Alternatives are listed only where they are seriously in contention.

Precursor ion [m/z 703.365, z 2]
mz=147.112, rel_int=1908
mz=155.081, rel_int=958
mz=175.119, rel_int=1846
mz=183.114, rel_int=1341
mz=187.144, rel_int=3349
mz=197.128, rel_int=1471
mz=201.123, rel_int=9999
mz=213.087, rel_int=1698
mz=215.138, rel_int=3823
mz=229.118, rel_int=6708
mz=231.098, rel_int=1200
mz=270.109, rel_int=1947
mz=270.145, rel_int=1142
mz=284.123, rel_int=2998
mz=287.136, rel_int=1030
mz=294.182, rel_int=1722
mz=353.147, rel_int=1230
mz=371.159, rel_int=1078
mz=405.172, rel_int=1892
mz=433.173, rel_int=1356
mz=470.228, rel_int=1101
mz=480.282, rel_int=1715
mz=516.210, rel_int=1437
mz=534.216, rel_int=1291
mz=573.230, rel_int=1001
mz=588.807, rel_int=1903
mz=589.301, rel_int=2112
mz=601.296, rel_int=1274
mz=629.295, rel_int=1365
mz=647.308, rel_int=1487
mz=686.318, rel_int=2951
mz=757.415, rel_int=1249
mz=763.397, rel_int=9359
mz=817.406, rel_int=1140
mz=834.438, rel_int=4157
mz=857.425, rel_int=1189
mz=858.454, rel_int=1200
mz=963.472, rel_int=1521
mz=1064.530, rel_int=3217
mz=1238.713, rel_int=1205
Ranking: {"N[Deamidated]LLTEAPGESVFK": 0.98}
Modified residues: deamidation on N1 | Chemical formula: C63H100N14O22 | Explained intensity: 68% | Backbone bonds with an ion: 8 of 12 | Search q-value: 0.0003 | Protein match: Elongation factor P (efp, Q1LKN7) | Taxon: Cupriavidus metallidurans | Neutral mass: 1404.715 Da | Residues the ladder does not order: N1-L2, P7-E9, S10-V11
Peak assignments: y1 (147.112); int PG (155.081); int LT-28 (187.144); int LT-18 (197.128); a2 (201.123); int TE-18 (213.087); int LT (215.138); b2 (229.118); int TE (231.098); int PGE (284.123); y2 (294.182); int PGES (371.159); int PGESV (470.228); y4 (480.282); y11^2+ (589.301); y7 (763.397); y8-17 (817.406); y8 (834.438); y9 (963.472); y10 (1064.530)

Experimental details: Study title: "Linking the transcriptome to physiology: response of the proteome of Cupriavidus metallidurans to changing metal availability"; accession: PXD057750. organism=Cupriavidus metallidurans CH34. Conditions of this sample: medium: Tris-buffered mineral salt medium with sodium gluconate. The digestion used trypsin. Instrument = Orbitrap Exploris 480; fragmentation = HCD.